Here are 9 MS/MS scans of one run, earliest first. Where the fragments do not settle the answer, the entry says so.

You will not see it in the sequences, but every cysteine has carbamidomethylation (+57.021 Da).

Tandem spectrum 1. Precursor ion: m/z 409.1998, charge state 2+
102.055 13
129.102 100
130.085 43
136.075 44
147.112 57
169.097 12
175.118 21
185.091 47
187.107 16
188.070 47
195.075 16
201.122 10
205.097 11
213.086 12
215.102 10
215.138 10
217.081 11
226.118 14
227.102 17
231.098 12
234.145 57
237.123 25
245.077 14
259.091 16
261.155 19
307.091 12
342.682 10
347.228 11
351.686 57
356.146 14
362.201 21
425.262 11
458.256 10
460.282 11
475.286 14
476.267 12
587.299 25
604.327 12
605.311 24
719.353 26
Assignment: DPEELSK
ID confidence: 0.95
Alternative assignments: none found
Error: -1.8 ppm
Intensity explained: 61%
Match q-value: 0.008
Order not fixed by the main ion series: none
Peak assignments:
102.055 13 immonium E
129.102 100 y(1)-H2O
130.085 43 y(1)-NH3
136.075 44 unknown
147.112 57 y(1)
169.097 12 unknown
175.118 21 unknown
185.091 47 a(2)
187.107 16 unknown
188.070 47 unknown
195.075 16 b(2)-H2O
201.122 10 int. LS
205.097 11 unknown
213.086 12 b(2)
215.102 10 unknown
215.138 10 unknown
217.081 11 unknown
226.118 14 unknown
227.102 17 int. PE
231.098 12 int. EE-CO
234.145 57 y(2)
237.123 25 unknown
245.077 14 unknown
259.091 16 int. EE
261.155 19 unknown
307.091 12 unknown
342.682 10 y(6)-H2O^2
347.228 11 y(3)
351.686 57 y(6)^2
356.146 14 int. PEE
362.201 21 unknown
425.262 11 unknown
458.256 10 y(4)-H2O
460.282 11 unknown
475.286 14 unknown
476.267 12 y(4)
587.299 25 y(5)-H2O
604.327 12 unknown
605.311 24 y(5)
719.353 26 unknown
Apparently also in the isolation window: VDELTNK (2+, m/z 409.72): b(2) 215.102, y(2) 261.155, y(3) 362.201, y(4) 475.286, y(5) 604.327, y(6) 719.353

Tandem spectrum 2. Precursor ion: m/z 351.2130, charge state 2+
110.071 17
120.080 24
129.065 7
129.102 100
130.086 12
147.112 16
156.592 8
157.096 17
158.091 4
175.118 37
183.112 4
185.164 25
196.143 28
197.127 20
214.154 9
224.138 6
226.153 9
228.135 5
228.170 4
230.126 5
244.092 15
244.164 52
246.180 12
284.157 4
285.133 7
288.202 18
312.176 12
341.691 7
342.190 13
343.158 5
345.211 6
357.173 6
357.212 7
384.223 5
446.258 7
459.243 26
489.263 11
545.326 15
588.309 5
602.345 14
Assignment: GVVTTPK
ID confidence: 0.85
Alternative assignments: none found
Error: -0.7 ppm
Intensity explained: 41%
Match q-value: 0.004
Order not fixed by the main ion series: G1-V2
Peak assignments:
110.071 17 unknown
120.080 24 unknown
129.065 7 unknown
129.102 100 a(2)
130.086 12 y(1)-NH3
147.112 16 y(1)
156.592 8 unknown
157.096 17 b(2)
158.091 4 unknown
175.118 37 unknown
183.112 4 unknown
185.164 25 unknown
196.143 28 unknown
197.127 20 unknown
214.154 9 unknown
224.138 6 unknown
226.153 9 y(2)-H2O
228.135 5 unknown
228.170 4 a(3)
230.126 5 unknown
244.092 15 unknown
244.164 52 y(2)
246.180 12 unknown
284.157 4 unknown
285.133 7 unknown
288.202 18 unknown
312.176 12 unknown
341.691 7 unknown
342.190 13 unknown
343.158 5 unknown
345.211 6 y(3)
357.173 6 unknown
357.212 7 b(4)
384.223 5 unknown
446.258 7 y(4)
459.243 26 unknown
489.263 11 unknown
545.326 15 y(5)
588.309 5 unknown
602.345 14 unknown

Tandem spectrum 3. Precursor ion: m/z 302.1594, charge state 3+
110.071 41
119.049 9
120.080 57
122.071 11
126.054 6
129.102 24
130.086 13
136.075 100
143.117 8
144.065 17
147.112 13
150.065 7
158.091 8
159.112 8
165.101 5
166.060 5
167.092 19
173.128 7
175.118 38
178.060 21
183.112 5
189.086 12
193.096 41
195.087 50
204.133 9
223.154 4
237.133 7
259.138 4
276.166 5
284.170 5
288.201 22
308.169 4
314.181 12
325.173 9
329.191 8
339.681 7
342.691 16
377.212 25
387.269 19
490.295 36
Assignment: GYGHITTR
ID confidence: 0.99
Alternative assignments: none found
Error: +0.1 ppm
Intensity explained: 56%
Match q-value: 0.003
Order not fixed by the main ion series: G1-Y2
Peak assignments:
110.071 41 immonium H
119.049 9 unknown
120.080 57 unknown
122.071 11 unknown
126.054 6 unknown
129.102 24 unknown
130.086 13 unknown
136.075 100 immonium Y
143.117 8 unknown
144.065 17 unknown
147.112 13 unknown
150.065 7 unknown
158.091 8 y(1)-NH3
159.112 8 unknown
165.101 5 unknown
166.060 5 unknown
167.092 19 int. GH-CO
173.128 7 unknown
175.118 38 y(1)
178.060 21 unknown
183.112 5 unknown
189.086 12 unknown
193.096 41 a(2)
195.087 50 int. GH
204.133 9 unknown
223.154 4 unknown
237.133 7 unknown
259.138 4 y(2)-NH3
276.166 5 y(2)
284.170 5 unknown
288.201 22 unknown
308.169 4 int. GHI
314.181 12 y(5)^2
325.173 9 unknown
329.191 8 unknown
339.681 7 unknown
342.691 16 y(6)^2
377.212 25 y(3)
387.269 19 unknown
490.295 36 y(4)

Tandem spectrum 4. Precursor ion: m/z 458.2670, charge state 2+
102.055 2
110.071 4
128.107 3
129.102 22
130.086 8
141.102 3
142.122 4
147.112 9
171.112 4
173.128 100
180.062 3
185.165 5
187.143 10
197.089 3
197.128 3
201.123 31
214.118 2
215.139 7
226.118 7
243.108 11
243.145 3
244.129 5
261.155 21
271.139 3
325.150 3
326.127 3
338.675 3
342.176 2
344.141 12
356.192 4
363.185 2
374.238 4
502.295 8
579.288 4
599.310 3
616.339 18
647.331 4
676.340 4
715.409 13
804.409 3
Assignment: unidentified

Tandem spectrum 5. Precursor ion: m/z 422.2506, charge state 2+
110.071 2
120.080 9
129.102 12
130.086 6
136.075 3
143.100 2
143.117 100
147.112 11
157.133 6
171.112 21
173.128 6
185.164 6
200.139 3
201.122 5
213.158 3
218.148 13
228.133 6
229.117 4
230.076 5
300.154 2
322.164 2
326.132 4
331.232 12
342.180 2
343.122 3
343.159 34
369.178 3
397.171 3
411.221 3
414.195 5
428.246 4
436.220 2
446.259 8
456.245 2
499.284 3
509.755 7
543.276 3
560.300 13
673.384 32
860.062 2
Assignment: AVLNDLAK
ID confidence: 0.98
Alternative assignments: none found
Error: +0.6 ppm
Intensity explained: 83%
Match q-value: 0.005
Order not fixed by the main ion series: A1-V2
Peak assignments:
110.071 2 unknown
120.080 9 unknown
129.102 12 y(1)-H2O
130.086 6 y(1)-NH3
136.075 3 unknown
143.100 2 unknown
143.117 100 a(2)
147.112 11 y(1)
157.133 6 unknown
171.112 21 b(2)
173.128 6 unknown
185.164 6 int. VL-CO
200.139 3 y(2)-H2O
201.122 5 y(2)-NH3
213.158 3 int. VL
218.148 13 y(2)
228.133 6 int. LN
229.117 4 int. DL
230.076 5 int. ND
300.154 2 int. DLA
322.164 2 unknown
326.132 4 unknown
331.232 12 y(3)
342.180 2 unknown
343.122 3 unknown
343.159 34 int. LND
369.178 3 unknown
397.171 3 unknown
411.221 3 unknown
414.195 5 int. NDLA
428.246 4 y(4)-H2O
436.220 2 unknown
446.259 8 y(4)
456.245 2 int. LNDL
499.284 3 unknown
509.755 7 unknown
543.276 3 y(5)-NH3
560.300 13 y(5)
673.384 32 y(6)
860.062 2 unknown

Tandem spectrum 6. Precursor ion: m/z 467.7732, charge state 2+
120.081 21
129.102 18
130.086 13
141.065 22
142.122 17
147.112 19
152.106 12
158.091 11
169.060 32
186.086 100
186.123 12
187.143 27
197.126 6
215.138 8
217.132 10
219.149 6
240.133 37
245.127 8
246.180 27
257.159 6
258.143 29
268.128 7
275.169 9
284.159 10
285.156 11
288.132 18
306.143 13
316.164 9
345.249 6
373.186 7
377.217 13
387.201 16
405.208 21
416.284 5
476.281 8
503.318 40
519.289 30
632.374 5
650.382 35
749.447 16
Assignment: ANVLSGFVK
ID confidence: 0.70
Alternative assignments: none found
Peak assignments:
120.081 21 immonium F
129.102 18 y(1)-H2O
130.086 13 y(1)-NH3
141.065 22 unknown
142.122 17 unknown
147.112 19 y(1)
152.106 12 unknown
158.091 11 a(2)
169.060 32 b(2)-NH3
186.086 100 b(2)
186.123 12 unknown
187.143 27 unknown
197.126 6 unknown
215.138 8 unknown
217.132 10 unknown
219.149 6 unknown
240.133 37 int. LSG-H2O
245.127 8 unknown
246.180 27 y(2)
257.159 6 a(3)
258.143 29 int. LSG
268.128 7 b(3)-NH3
275.169 9 unknown
284.159 10 unknown
285.156 11 b(3)
288.132 18 unknown
306.143 13 unknown
316.164 9 unknown
345.249 6 unknown
373.186 7 unknown
377.217 13 unknown
387.201 16 unknown
405.208 21 unknown
416.284 5 unknown
476.281 8 unknown
503.318 40 unknown
519.289 30 y(5)-H2O
632.374 5 y(6)-H2O
650.382 35 y(6)
749.447 16 y(7)

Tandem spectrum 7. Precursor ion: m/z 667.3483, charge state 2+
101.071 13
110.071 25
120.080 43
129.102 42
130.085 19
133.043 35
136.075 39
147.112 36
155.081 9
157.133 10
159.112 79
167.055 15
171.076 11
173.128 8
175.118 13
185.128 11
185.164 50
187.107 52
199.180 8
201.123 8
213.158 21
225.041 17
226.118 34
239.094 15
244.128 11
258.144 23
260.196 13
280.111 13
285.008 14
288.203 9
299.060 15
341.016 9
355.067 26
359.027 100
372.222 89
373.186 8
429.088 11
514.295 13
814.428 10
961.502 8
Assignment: VLCFTNNIPQK
ID confidence: 0.85
Alternative assignments: none found
Error: -3.0 ppm
Intensity explained: 40%
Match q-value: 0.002
Order not fixed by the main ion series: V1-L2, T5-I8, P9-Q10
Peak assignments:
101.071 13 immonium Q
110.071 25 unknown
120.080 43 immonium F
129.102 42 y(1)-H2O
130.085 19 y(1)-NH3
133.043 35 immonium C(cam)
136.075 39 unknown
147.112 36 y(1)
155.081 9 unknown
157.133 10 unknown
159.112 79 unknown
167.055 15 unknown
171.076 11 unknown
173.128 8 unknown
175.118 13 unknown
185.128 11 unknown
185.164 50 a(2)
187.107 52 unknown
199.180 8 unknown
201.123 8 unknown
213.158 21 b(2)
225.041 17 unknown
226.118 34 unknown
239.094 15 unknown
244.128 11 unknown
258.144 23 y(2)-NH3
260.196 13 unknown
280.111 13 unknown
285.008 14 unknown
288.203 9 unknown
299.060 15 unknown
341.016 9 unknown
355.067 26 unknown
359.027 100 unknown
372.222 89 y(3)
373.186 8 b(3)
429.088 11 unknown
514.295 13 unknown
814.428 10 y(7)
961.502 8 y(8)

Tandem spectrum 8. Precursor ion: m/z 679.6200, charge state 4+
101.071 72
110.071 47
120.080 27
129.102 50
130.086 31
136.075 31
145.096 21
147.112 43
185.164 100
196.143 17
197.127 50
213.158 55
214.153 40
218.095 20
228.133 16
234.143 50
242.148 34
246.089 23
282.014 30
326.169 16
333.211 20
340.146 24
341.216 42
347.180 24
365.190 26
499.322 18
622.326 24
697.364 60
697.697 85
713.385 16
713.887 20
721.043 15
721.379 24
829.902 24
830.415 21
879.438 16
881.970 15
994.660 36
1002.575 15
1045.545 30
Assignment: no confident match

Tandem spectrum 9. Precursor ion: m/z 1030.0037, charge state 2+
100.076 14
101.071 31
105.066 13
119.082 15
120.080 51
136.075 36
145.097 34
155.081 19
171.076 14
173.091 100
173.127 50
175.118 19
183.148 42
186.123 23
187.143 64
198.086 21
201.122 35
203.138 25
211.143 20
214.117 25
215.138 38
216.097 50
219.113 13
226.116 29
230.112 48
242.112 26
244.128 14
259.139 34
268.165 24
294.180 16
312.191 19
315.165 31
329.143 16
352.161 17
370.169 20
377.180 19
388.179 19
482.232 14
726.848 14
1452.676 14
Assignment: not identified

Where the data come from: The protease here was trypsin. The spectra come from Q Exactive, and fragmentation was by HCD.